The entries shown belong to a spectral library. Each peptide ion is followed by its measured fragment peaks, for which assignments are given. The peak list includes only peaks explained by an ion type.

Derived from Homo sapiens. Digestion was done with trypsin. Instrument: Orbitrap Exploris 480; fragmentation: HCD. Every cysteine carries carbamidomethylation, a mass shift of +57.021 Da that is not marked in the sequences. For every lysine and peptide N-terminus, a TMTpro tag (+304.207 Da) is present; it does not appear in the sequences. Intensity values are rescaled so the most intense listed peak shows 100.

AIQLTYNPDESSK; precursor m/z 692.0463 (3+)
136.075/81% [imm Y] 185.092/14% [PD-CO internal] 197.128/10% [LT-H2O internal] 212.103/6% [NP internal] 213.086/35% [PD internal] 215.138/4% [LT internal] 237.123/11% [TY-CO internal] 242.150/5% [IQ internal]
245.076/5% [DE internal] 265.117/5% [TY internal] 278.113/7% [YN internal] 305.214/19% [whole tag] 342.128/17% [PDE internal] 348.256/5% [a1+] 376.251/39% [b1+] 379.161/4% [TYN internal]
429.161/7% [PDES internal] 451.319/51% [y1+] 461.340/7% [a2+] 474.751/5% [y6-H2O++] 483.755/24% [y6++] 489.334/61% [b2+] 538.351/45% [y2+] 589.399/6% [a3+]
617.393/100% [b3+] 625.382/50% [y3+] 702.482/5% [a4+] 730.476/47% [b4+] 736.415/16% [y4-H2O+] 754.424/37% [y4+] 803.531/4% [a5+] 813.514/40% [b5-H2O+]
831.524/43% [b5+] 869.450/30% [y5+] 948.496/7% [y6-H2O+] 966.504/56% [y6+] 966.586/4% [a6+] 976.579/6% [b6-H2O+] 994.590/9% [b6+] 1080.546/6% [y7+]
1080.634/5% [a7+] 1108.629/17% [b7+]
Posterior probability: 0.99

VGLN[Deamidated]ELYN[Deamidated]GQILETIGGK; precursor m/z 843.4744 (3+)
136.075/39% [imm Y] 187.144/5% [TI-CO internal] 197.128/7% [TI-H2O internal] 215.139/5% [TI internal] 243.133/5% [EL internal] 301.114/23% [N[Deamidated]GQ internal] 305.214/21% [whole tag] 404.282/19% [b1+]
414.198/5% [N[Deamidated]GQI internal] 451.319/46% [y1+] 461.304/5% [b2+] 464.177/10% [YN[Deamidated]GQ internal] 508.340/24% [y2+] 565.362/100% [y3+] 574.387/20% [b3+] 678.446/16% [y4+]
689.413/16% [b4+] 779.494/15% [y5+] 818.456/45% [b5+] 908.539/10% [y6+] 931.540/47% [b6+] 1021.622/6% [y7+] 1066.610/8% [a7+] 1094.604/38% [b7+]
1209.630/4% [b8+] 1266.648/10% [b9+] 1394.710/15% [b10+]
Posterior probability: 0.99

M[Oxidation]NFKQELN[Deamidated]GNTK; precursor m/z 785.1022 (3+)
120.080/8% [imm F] 305.214/56% [whole tag] 451.319/32% [y1+] 552.366/15% [y2+] 666.408/10% [y3+] 701.886/21% [b6++] 723.431/100% [y4+] 758.428/19% [b7++]
763.771/91% [precursor-CH4SO+++] 815.937/9% [b8++] 816.442/15% [b8++ M+1] 838.456/67% [y5+] 951.536/31% [y6+] 1080.585/12% [y7+] 1208.639/8% [y8+] 1451.847/9% [b7-CH4SO+]
Posterior probability: 0.99